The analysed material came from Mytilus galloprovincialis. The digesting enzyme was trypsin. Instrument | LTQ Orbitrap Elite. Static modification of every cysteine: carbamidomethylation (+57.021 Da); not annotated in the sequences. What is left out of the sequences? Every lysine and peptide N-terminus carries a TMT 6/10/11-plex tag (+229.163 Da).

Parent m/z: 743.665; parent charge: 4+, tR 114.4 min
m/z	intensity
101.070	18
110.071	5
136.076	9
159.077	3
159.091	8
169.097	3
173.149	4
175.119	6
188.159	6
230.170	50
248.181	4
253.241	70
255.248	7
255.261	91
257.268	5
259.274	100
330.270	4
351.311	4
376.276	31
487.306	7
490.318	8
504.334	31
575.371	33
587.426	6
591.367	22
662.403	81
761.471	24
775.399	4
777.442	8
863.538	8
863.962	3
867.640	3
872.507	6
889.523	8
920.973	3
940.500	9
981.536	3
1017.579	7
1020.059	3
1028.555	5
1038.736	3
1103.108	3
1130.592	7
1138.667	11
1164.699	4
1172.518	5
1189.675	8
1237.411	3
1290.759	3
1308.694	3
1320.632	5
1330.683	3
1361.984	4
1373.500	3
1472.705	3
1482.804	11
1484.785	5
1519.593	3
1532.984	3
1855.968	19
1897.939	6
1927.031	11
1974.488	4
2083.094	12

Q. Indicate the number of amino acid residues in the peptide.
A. A total of 19 residues.

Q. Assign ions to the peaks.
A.
* 101.070 = Imm-Q
* 136.076 = Imm-Y
* 230.170 = whole tag
* 376.276 = y1+
* 487.306 = y2-NH3+
* 504.334 = y2+
* 575.371 = y3+
* 587.426 = b1+
* 662.403 = y4+
* 761.471 = y5+
* 863.538 = b3+
* 863.962 = b10++
* 872.507 = y6-NH3+
* 889.523 = y6+
* 1017.579 = y7+
* 1138.667 = b5+
* 1855.968 = b11+
* 2083.094 = b13+

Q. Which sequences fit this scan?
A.
1. KFEFQPYRGDEVQQVSAQK | 0.99

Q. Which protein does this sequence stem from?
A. SLIT-ROBO Rho GTPase activating protein (MGAL_10B058231, A0A8B6C944), residues 328 to 346.

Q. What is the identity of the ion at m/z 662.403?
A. Peak m/z 662.403 -> y4+: the last 4 residues (SAQK), charge 1+.

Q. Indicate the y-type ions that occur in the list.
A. y1, y2, y3, y4, y5, y6 and y7.

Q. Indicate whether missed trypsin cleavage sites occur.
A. Missed after K1 and R8; count 2.